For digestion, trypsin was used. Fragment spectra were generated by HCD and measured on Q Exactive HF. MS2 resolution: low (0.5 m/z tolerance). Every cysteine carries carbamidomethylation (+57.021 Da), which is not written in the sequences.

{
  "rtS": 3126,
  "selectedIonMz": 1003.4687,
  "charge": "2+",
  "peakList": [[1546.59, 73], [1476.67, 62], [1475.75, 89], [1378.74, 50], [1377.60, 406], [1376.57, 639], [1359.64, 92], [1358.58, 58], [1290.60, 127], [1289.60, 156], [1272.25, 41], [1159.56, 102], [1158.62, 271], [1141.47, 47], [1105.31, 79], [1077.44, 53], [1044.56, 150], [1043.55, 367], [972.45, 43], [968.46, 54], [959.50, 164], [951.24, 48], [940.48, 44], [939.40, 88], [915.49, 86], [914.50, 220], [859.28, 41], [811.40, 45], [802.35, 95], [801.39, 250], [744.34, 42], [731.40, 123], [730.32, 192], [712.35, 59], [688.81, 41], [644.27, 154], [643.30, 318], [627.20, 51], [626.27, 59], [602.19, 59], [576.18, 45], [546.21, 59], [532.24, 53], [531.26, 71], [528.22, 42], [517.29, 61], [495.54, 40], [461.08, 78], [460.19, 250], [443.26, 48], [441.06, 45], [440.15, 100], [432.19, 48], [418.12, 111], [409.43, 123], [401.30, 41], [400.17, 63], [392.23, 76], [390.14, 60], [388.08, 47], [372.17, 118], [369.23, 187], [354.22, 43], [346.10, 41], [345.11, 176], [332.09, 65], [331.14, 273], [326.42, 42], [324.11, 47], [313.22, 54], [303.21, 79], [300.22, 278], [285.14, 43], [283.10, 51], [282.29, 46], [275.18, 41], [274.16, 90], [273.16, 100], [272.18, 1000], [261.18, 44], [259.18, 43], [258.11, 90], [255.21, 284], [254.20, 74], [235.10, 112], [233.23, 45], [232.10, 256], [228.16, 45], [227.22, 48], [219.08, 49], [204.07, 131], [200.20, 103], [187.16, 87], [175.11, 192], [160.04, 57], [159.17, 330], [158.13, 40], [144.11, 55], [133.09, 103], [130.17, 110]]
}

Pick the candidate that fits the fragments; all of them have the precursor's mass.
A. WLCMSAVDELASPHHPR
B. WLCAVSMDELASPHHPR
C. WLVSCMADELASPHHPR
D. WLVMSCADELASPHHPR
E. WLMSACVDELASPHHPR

Candidate B.

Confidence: very high
Explained peaks: 158.13 -> y1-NH3; 175.11 -> y1; 254.20 -> y2-H2O; 255.21 -> y2-NH3; 272.18 -> y2 or a2; 282.29 -> b2-H2O; 300.22 -> b2; 392.23 -> y3-NH3; 432.19 -> a3; 460.19 -> b3; 461.08 -> b3 M+1; 528.22 -> y4-H2O; 531.26 -> b4; 546.21 -> y4; 626.27 -> y5-NH3; 643.30 -> y5; 644.27 -> y5 M+1; 688.81 -> y12 2+; 712.35 -> y6-H2O; 730.32 -> y6; 801.39 -> y7; 802.35 -> y7 M+1; 914.50 -> y8; 915.49 -> y8 M+1; 1043.55 -> y9; 1044.56 -> y9 M+1; 1141.47 -> y10-NH3; 1158.62 -> y10; 1159.56 -> y10 M+1; 1289.60 -> y11; 1290.60 -> y11 M+1; 1358.58 -> y12-H2O; 1359.64 -> y12-NH3; 1376.57 -> y12; 1377.60 -> y12 M+1; 1475.75 -> y13; 1476.67 -> y13 M+1